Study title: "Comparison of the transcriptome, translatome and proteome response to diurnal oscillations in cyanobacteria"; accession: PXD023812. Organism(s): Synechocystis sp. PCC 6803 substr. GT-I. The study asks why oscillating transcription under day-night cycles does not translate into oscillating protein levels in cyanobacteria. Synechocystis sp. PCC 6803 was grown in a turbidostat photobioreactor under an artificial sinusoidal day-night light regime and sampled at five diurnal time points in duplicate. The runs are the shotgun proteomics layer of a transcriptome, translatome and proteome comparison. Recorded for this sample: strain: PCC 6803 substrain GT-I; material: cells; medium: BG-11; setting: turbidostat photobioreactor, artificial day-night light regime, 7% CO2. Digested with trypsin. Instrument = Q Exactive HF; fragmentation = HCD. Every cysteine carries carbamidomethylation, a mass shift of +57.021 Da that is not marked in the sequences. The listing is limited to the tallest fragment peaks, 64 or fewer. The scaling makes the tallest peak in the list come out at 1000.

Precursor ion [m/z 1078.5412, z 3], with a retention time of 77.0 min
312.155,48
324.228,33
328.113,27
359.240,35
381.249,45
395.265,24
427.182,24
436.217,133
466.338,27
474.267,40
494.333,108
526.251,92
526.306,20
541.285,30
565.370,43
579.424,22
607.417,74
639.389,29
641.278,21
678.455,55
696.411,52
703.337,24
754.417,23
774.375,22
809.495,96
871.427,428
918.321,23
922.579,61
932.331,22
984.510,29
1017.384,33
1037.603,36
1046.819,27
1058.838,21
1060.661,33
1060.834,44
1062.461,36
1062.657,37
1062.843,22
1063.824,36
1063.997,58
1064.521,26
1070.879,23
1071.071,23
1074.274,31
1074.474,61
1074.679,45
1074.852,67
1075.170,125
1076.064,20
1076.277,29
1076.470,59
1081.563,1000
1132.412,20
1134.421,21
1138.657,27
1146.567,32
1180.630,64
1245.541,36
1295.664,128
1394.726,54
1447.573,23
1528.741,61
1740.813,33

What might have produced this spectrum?
LGIPIIAMLDTN[Deamidated]CDPDVVDVPIPANDDAIR (high, 95%)

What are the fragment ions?
359.240: y3, 474.267: y4, 703.337: y6, 774.375: y7, 871.427: y8, 436.217: y8++, 984.510: y9, 1081.563: y10, 541.285: y10++, 1180.630: y11, 1295.664: y12, 1394.726: y13, 381.249: b4, 494.333: b5, 607.417: b6, 678.455: b7, 809.495: b8, 922.579: b9, 1037.603: b10, 1138.657: b11, 1528.741: b14, 1740.813: b16, 466.338: a5, 579.424: a6, 312.155: internal PDV, 324.228: internal IPI, 328.113: internal DPD, 395.265: internal PIIA, 427.182: internal DPDV, 526.251: internal PDVVD, 526.306: internal PIIAM, 639.389: internal PIIAML

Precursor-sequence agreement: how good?
The calculated m/z comes out at 1078.5405, for an error of +0.7 ppm.